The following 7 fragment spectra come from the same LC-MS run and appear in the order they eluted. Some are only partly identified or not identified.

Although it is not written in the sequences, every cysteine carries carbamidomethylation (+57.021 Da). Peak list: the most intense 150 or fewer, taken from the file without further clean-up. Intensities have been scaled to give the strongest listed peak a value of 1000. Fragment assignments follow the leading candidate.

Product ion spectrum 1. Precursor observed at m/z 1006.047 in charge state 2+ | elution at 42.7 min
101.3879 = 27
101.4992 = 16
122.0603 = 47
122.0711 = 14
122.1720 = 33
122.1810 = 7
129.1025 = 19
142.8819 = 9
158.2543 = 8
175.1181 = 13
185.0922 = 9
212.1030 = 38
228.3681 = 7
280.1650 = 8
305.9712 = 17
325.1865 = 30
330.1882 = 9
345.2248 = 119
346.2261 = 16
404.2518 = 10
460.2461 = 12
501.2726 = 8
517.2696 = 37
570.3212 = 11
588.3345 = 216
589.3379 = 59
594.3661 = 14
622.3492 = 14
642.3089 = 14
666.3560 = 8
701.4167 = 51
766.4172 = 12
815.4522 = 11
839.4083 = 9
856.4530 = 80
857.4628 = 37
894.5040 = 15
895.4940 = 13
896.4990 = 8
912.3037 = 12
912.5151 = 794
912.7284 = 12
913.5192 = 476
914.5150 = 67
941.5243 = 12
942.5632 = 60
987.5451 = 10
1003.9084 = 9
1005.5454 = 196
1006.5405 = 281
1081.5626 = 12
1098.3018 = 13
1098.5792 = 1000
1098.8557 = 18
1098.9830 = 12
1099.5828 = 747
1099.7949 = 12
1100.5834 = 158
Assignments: no ion series assigned
Call: not identified

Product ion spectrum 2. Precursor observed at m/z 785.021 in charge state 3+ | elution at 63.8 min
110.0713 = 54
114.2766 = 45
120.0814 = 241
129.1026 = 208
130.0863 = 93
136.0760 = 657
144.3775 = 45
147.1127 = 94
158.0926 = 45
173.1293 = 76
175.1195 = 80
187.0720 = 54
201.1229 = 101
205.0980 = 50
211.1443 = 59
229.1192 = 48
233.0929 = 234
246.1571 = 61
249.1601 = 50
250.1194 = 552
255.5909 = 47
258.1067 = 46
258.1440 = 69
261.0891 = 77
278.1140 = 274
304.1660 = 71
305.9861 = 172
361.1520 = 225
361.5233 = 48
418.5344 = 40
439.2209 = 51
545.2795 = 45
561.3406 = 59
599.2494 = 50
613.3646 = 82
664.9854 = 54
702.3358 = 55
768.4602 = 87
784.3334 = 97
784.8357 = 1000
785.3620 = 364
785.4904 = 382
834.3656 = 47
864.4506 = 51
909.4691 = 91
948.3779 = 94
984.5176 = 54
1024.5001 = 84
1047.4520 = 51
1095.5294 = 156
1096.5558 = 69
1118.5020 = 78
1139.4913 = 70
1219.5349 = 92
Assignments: {"147.11": "y1 +K", "439.22": "y3 +YE", "599.25": "y4 +C", "948.38": "y7 +AYN(deam)", "1047.45": "y8 +V", "1118.50": "y9 +A", "1219.53": "y10 +T", "278.11": "b2 +NY", "129.10": "y1-H2O", "130.09": "y1-NH3", "258.14": "y2-H2O", "834.37": "y14-H2O 2+", "261.09": "b2-NH3", "250.12": "a2", "201.12": "int. ID-CO", "229.12": "int. ID", "110.07": "immonium H", "136.08": "immonium Y"}
Call: NYNYLIDTHTAVAYN(deam)CYEK - 0.85
Intensity explained: 37%

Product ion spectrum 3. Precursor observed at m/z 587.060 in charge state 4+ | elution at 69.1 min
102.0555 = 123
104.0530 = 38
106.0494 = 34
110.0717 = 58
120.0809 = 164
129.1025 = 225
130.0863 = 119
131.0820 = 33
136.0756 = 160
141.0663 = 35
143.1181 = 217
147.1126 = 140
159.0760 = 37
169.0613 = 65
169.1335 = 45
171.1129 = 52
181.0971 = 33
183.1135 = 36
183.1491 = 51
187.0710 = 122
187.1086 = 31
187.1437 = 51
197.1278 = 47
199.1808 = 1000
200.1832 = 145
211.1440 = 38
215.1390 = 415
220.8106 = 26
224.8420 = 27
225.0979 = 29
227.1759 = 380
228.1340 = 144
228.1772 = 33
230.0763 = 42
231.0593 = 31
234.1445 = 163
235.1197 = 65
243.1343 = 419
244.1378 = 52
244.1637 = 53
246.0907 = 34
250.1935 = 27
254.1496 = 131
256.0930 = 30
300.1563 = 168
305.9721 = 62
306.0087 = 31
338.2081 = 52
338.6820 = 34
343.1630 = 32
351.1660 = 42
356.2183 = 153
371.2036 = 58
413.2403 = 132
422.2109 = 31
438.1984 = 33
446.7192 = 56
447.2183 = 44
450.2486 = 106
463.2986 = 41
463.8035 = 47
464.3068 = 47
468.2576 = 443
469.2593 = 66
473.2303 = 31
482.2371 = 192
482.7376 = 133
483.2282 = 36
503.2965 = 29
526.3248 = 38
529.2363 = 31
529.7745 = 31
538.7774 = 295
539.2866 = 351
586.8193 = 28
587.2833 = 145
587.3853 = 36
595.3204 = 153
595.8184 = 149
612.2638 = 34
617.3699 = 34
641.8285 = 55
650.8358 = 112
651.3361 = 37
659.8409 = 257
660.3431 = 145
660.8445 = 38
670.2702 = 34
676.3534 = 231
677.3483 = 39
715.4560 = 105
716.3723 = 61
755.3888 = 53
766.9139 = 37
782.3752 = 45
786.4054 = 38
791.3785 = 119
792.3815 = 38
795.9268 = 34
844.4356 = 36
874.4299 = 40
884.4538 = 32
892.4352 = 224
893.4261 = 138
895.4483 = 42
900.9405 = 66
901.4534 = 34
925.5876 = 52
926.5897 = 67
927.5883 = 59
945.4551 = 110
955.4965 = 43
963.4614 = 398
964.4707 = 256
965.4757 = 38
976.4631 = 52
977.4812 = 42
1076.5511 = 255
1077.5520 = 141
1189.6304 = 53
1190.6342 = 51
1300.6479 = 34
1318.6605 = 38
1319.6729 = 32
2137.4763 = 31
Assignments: {"147.11": "y1 +K", "234.14": "y2 +S", "371.20": "y3 +H", "468.26": "y4 +P", "539.29": "y5 +A", "676.35": "y6 +H", "338.68": "y6 2+", "791.38": "y7 +D", "892.44": "y8 +T", "446.72": "y8 2+", "963.46": "y9 +A", "482.24": "y9 2+", "1076.55": "y10 +I", "538.78": "y10 2+", "1189.63": "y11 +I", "595.32": "y11 2+", "1318.66": "y12 +E", "659.84": "y12 2+", "766.91": "y14 2+ +TI", "227.18": "b2 +II", "356.22": "b3 +E", "413.24": "b4 +G", "526.32": "b5 +L", "755.39": "b7 +ND", "129.10": "y1-H2O", "130.09": "y1-NH3", "450.25": "y4-H2O", "438.20": "y8-NH3 2+", "945.46": "y9-H2O", "473.23": "y9-H2O 2+", "529.77": "y10-H2O 2+", "650.84": "y12-H2O 2+", "786.41": "y15-H2O 2+", "900.94": "y17-H2O 2+", "338.21": "b3-H2O", "895.45": "b9-H2O", "199.18": "a2", "131.08": "int. GT-CO", "141.07": "int. GT-H2O", "143.12": "int. GL-CO", "159.08": "int. GT", "169.06": "int. EG-H2O", "171.11": "int. GL", "187.07": "int. EG", "187.14": "int. TI-CO", "197.13": "int. TI-H2O", "215.14": "int. TI", "225.10": "int. HS", "228.13": "int. LN", "230.08": "int. ND", "235.12": "int. PH", "243.13": "int. IE", "300.16": "int. IEG", "343.16": "int. LND", "102.06": "immonium E", "110.07": "immonium H", "200.18": "a2 13C", "228.18": "b2 13C", "244.14": "int. IE 13C", "447.22": "y8 2+ 13C", "469.26": "y4 13C", "482.74": "y9 2+ 13C", "595.82": "y11 2+ 13C", "651.34": "y12-H2O 2+ 13C", "660.34": "y12 2+ 13C", "660.84": "y12 2+ 13C2", "792.38": "y7 13C", "964.47": "y9 13C", "965.48": "y9 13C2", "1077.55": "y10 13C", "1190.63": "y11 13C", "1319.67": "y12 13C"}
Call: IIEGLNDGTIEIIATDHAPHSK as its M+1 isotope - 0.99
Intensity explained: 78%

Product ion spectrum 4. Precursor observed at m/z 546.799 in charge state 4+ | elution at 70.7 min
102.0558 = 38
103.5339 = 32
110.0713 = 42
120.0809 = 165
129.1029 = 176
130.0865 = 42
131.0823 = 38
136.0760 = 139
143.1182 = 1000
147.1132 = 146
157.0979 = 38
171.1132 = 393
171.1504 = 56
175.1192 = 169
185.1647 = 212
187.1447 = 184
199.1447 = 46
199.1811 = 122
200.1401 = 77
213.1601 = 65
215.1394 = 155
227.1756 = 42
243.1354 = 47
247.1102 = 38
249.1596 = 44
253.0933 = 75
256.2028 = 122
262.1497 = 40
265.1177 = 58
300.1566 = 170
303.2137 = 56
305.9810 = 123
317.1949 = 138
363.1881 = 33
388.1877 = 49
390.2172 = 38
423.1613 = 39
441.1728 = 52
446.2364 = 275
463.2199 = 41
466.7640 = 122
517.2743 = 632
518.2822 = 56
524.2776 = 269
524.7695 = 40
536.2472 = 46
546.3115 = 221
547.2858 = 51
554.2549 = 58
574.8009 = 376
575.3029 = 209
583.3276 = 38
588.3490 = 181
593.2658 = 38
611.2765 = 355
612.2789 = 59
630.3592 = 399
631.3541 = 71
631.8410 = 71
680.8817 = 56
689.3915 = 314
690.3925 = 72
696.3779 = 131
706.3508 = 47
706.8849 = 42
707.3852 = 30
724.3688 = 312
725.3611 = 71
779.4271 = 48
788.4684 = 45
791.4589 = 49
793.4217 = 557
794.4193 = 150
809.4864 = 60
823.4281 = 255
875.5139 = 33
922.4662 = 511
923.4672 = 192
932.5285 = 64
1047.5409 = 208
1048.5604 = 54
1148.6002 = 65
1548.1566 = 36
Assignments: {"147.11": "y1 +K", "303.21": "y2 +R", "588.35": "y5 +GID", "689.39": "y6 +T", "788.47": "y7 +V", "875.51": "y8 +S", "932.53": "y9 +G", "466.76": "y9 2+", "1047.54": "y10 +D", "524.28": "y10 2+", "1148.60": "y11 +T", "574.80": "y11 2+", "631.35": "y12 2+ +L", "680.88": "y13 2+ +V", "253.09": "b2 +DH", "441.17": "b4 +ST", "554.25": "b5 +I", "611.28": "b6 +G", "724.37": "b7 +I", "823.43": "b8 +V", "129.10": "y1-H2O", "130.09": "y1-NH3", "423.16": "b4-H2O", "536.25": "b5-H2O", "593.27": "b6-H2O", "706.35": "b7-H2O", "110.07": "immonium H", "575.30": "y11 2+ 13C", "612.28": "b6 13C", "690.39": "y6 13C"}
Call: DHSTIGIVVLTDGSVTGIDRK as its M+1 isotope - 0.99
Intensity explained: 34%

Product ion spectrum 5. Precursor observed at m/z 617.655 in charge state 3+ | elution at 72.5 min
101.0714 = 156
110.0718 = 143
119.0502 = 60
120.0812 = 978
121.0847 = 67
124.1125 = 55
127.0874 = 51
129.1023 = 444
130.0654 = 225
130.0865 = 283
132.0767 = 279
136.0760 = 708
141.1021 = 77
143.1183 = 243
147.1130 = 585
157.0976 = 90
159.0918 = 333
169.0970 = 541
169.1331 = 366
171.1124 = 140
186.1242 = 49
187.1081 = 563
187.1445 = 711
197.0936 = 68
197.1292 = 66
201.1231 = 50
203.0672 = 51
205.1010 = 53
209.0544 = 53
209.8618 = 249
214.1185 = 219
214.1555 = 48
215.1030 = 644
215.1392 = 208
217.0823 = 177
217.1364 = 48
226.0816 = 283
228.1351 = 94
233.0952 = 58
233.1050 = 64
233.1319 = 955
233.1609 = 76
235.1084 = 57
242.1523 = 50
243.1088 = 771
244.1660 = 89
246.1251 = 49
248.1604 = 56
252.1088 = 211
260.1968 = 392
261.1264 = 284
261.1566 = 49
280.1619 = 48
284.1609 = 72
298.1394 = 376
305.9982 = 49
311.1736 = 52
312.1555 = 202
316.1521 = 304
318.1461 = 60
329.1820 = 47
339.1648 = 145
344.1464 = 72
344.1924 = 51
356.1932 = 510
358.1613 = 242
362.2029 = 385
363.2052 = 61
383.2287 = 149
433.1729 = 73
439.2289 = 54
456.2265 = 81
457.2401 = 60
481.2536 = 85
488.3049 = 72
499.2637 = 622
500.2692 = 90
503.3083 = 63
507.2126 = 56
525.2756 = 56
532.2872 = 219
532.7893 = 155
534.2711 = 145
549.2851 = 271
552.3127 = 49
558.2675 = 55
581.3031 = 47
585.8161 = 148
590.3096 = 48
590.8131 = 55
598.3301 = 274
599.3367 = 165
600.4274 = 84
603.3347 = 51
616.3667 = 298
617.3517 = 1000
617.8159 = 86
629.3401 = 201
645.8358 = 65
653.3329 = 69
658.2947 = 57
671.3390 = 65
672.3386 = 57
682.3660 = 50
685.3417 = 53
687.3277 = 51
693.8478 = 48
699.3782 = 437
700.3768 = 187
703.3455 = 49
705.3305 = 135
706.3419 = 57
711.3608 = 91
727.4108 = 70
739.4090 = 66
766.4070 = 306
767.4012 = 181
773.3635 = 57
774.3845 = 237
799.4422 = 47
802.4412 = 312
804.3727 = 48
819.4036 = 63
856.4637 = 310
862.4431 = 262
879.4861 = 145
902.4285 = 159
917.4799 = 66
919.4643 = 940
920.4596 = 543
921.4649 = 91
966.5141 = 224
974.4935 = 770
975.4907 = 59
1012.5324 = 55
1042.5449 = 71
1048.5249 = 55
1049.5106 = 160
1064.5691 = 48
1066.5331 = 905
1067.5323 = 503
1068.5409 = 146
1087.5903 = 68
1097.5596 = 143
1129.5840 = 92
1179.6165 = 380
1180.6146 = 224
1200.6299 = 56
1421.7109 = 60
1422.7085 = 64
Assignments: {"147.11": "y1 +K", "248.16": "y2 +T", "362.20": "y3 +N", "499.26": "y4 +H", "598.33": "y5 +V", "699.38": "y6 +T", "862.44": "y7 +Y", "919.46": "y8 +G", "1066.53": "y9 +F", "1179.62": "y10 +L", "590.31": "y10 2+", "1421.71": "y12 +NQ", "711.36": "y12 2+", "215.10": "b2 +VD", "316.15": "b3 +T", "671.34": "b6 +INQ", "129.10": "y1-H2O", "130.09": "y1-NH3", "344.19": "y3-H2O", "481.25": "y4-H2O", "581.30": "y5-NH3", "902.43": "y8-NH3", "1048.52": "y9-H2O", "1049.51": "y9-NH3", "197.09": "b2-H2O", "298.14": "b3-H2O", "653.33": "b6-H2O", "766.41": "b7-H2O", "187.11": "a2", "187.14": "int. TI-CO", "197.13": "int. TI-H2O", "201.12": "int. TV", "214.16": "int. QL-CO", "215.14": "int. TI", "217.08": "int. DT", "228.14": "int. IN", "242.15": "int. QL", "243.11": "int. NQ", "252.11": "int. HN", "311.17": "int. TIN-H2O", "329.18": "int. TIN", "356.19": "int. INQ", "457.24": "int. TINQ", "101.07": "immonium Q", "110.07": "immonium H", "120.08": "immonium F", "136.08": "immonium Y", "121.08": "immonium F 13C", "363.21": "y3 13C", "500.27": "y4 13C", "590.81": "y10 2+ 13C", "599.34": "y5 13C", "672.34": "b6 13C", "700.38": "y6 13C", "920.46": "y8 13C", "921.46": "y8 13C2", "1067.53": "y9 13C", "1068.54": "y9 13C2", "1180.61": "y10 13C", "1422.71": "y12 13C"}
Call: VDTINQLFGYTVHNTK as its M+1 isotope - 0.99
Intensity explained: 54%

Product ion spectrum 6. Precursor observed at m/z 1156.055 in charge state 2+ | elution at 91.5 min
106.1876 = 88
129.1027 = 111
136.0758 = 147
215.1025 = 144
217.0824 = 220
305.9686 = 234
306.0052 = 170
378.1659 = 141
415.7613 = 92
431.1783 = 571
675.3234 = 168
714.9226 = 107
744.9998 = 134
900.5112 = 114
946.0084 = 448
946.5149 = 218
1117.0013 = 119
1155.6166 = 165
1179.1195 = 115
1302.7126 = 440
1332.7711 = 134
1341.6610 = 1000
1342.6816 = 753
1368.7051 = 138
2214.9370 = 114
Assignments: {"675.32": "y6", "1341.66": "y13", "217.08": "b2 +TD", "431.18": "b4 +VD", "129.10": "y1-H2O", "378.17": "int. DVY", "136.08": "immonium Y"}
Call: TDVDVYYIPANELAAELGNDK as its M+1 isotope - 0.60

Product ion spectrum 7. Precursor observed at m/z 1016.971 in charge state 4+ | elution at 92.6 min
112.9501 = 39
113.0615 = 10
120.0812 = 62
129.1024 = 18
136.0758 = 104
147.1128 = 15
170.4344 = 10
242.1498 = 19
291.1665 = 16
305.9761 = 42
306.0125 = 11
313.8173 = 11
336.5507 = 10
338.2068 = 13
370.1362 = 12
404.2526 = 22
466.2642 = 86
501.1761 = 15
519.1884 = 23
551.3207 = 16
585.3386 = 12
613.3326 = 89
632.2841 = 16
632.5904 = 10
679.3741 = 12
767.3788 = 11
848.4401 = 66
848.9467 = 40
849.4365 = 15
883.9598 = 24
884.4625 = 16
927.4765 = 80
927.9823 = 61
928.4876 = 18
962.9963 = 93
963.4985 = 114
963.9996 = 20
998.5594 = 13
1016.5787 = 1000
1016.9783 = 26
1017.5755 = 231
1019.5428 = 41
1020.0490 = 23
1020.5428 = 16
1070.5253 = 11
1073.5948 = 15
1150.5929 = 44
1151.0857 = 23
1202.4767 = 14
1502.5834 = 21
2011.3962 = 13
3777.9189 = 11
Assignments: {"147.11": "y1 +K", "1073.59": "y10", "848.44": "y17 2+", "883.96": "y18 2+ +A", "927.48": "y19 2+ +S", "963.00": "y20 2+ +A", "1019.54": "y21 2+ +L", "1150.59": "y23 2+ +DF", "767.38": "y23 3+", "519.19": "b6", "1202.48": "b11", "1502.58": "b14 +GNE", "129.10": "y1-H2O", "998.56": "y9-H2O", "370.14": "b5-H2O", "501.18": "b6-H2O", "120.08": "immonium F", "136.08": "immonium Y", "848.95": "y17 2+ 13C", "884.46": "y18 2+ 13C", "927.98": "y19 2+ 13C", "928.49": "y19 2+ 13C2", "963.50": "y20 2+ 13C", "964.00": "y20 2+ 13C2", "1020.05": "y21 2+ 13C", "1020.54": "y21 2+ 13C2", "1151.09": "y23 2+ 13C"}
Call: SGDGAMLYDYEGNEYVDFLASAGSANVGHGNKEISQAVK as its M+1 isotope - 0.85
Intensity explained: 36%

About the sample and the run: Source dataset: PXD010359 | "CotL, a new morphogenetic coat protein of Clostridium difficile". Species of origin: Clostridioides difficile 630. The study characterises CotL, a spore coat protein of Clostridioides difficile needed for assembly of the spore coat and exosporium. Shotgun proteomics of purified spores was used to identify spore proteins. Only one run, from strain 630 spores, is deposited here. Experimental condition: strain: 630; material: spores; extract: total spore proteins, urea 8 M. The peptides come from proteins digested with trypsin. For these measurements the instrument was Q Exactive HF and fragmentation was done by HCD.